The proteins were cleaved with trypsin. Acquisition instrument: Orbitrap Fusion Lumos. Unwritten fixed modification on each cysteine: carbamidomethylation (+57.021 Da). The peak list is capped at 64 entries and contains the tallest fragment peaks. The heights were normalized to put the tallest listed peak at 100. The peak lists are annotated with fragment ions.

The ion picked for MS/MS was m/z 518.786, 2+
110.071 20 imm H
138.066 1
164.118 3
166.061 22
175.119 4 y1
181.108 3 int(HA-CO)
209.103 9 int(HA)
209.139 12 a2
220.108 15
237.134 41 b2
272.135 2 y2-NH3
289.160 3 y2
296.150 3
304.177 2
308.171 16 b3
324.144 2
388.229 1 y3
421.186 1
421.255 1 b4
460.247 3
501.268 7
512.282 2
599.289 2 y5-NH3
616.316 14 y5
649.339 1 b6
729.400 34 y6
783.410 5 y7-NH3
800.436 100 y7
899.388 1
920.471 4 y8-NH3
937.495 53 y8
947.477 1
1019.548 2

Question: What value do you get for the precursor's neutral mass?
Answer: Taking the proton mass 1.00728 off the m/z and then multiplying by 2 gives 1035.557 Da.

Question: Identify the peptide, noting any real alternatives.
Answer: VHALNNVNR 99%

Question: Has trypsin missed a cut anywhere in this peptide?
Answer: The peptide contains none.

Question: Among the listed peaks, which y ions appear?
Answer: y1, y2, y3, y5, y6, y7 and y8.

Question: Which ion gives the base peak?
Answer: mz=800.436; ion=y7; description=the last 7 residues (ALNNVNR), charge 1+

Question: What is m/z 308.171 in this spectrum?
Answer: The m/z 308.171 peak is b3, meaning the first 3 residues (VHA), charge 1+.